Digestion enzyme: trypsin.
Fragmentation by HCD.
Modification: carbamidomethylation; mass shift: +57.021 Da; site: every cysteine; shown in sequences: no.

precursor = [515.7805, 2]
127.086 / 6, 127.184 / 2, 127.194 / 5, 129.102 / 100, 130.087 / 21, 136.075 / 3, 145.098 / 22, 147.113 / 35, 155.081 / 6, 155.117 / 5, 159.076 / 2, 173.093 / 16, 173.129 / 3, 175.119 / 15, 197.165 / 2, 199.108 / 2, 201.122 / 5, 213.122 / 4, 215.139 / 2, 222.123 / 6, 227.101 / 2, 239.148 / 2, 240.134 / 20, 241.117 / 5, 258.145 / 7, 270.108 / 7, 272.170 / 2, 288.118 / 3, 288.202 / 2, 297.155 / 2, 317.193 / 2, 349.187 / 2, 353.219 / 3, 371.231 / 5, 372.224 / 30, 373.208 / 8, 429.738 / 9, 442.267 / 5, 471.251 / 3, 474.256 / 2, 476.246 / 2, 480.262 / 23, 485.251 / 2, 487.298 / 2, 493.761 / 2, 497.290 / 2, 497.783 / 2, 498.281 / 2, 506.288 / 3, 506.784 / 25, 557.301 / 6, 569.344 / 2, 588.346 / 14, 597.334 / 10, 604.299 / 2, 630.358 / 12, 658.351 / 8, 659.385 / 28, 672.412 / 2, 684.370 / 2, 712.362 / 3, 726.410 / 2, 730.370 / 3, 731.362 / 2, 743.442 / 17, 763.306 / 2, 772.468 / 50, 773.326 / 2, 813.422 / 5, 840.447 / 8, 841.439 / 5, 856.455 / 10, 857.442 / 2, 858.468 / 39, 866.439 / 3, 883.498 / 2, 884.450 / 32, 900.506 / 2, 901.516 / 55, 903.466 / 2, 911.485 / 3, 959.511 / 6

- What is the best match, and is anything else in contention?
  ATDLRTPEK [99%]

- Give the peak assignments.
  y1-H2O: 129.102
y1-NH3: 130.087
a2: 145.098
y1: 147.113
b2-H2O: 155.081
b2: 173.093
TP internal: 199.108
PE internal: 227.101
y2-H2O: 258.145
b3-H2O: 270.108
b3: 288.118
y6²⁺: 372.224
y3: 373.208
y7²⁺: 429.738
y4: 474.256
y8²⁺: 480.262
b5: 557.301
y5: 630.358
b6: 658.351
y6-NH3: 726.410
y6: 743.442
y7-NH3: 841.439
a8: 856.455
y7: 858.468
b8-H2O: 866.439
b8: 884.450
y8: 959.511

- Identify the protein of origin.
  protein-tyrosine-phosphatase (Ptprs, A0A2B4RJN0), residues 964 to 972.

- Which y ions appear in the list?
  y1, y3, y4, y5, y6, y7 and y8.

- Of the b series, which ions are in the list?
  b2, b3, b5, b6 and b8.